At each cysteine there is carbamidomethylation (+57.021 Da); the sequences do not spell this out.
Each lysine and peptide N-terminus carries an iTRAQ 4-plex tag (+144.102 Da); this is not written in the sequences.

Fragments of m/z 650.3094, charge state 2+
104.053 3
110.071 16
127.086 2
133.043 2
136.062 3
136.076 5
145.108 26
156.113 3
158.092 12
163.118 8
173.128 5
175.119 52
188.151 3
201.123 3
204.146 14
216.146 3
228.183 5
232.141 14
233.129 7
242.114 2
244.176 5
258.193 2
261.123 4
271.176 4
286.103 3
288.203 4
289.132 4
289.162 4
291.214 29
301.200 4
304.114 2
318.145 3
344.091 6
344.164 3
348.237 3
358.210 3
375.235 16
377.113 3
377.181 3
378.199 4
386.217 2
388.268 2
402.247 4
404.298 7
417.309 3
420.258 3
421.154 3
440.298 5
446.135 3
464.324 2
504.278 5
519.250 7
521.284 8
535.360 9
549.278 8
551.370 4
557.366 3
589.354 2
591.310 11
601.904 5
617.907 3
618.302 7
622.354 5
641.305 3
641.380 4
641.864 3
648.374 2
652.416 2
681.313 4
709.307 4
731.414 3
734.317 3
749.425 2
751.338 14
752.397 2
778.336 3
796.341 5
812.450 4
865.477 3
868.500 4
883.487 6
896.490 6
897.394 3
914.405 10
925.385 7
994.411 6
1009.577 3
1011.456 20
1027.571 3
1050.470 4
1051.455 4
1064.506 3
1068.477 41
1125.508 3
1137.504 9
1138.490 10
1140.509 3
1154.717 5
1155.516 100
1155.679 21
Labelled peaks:
imm. C(cam) 133.04
imm. Y 136.08
cleaved tag 145.11
y1-NH3+ 158.09
y1+ 175.12
a1+ 204.15
b1+ 232.14
y2-NH3+ 271.18
int(SES-H2O) 286.10
y2+ 288.20
b2+ 289.16
int(SES) 304.11
int(GPY) 318.15
y3-NH3+ 358.21
y3+ 375.24
int(CSE) 377.11
b3+ 386.22
int(PYC) 421.15
y4+ 504.28
a4+ 521.28
b4+ 549.28
y5+ 591.31
parent-H2O++ 641.31
a5+ 681.31
b5+ 709.31
y6-NH3+ 734.32
y6+ 751.34
b6-H2O+ 778.34
b6+ 796.34
a7+ 897.39
y7+ 914.41
b7+ 925.39
b8-H2O+ 994.41
y8+ 1011.46
y9-H2O+ 1050.47
y9-NH3+ 1051.46
y9+ 1068.48
b9+ 1125.51
Putative IDs: {"SGPYCSESIR": "99%"}
Elemental formula: C51[13C]3H86N15[15N]O19S; Precursor mass error: -0.3 ppm; Explained intensity: 46%; Backbone bonds with an ion: 9 of 9; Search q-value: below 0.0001; Organism: Mus musculus; Order not fixed by the main ion series: none

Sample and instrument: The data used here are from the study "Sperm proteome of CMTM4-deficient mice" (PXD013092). The sample analysed here came from Mus musculus. Experimental condition: material: sperm; itraq mix: Cmtm4 knockout and wild type. The proteins underwent trypsin digestion. The mass spectrometer used for acquisition was Q Exactive.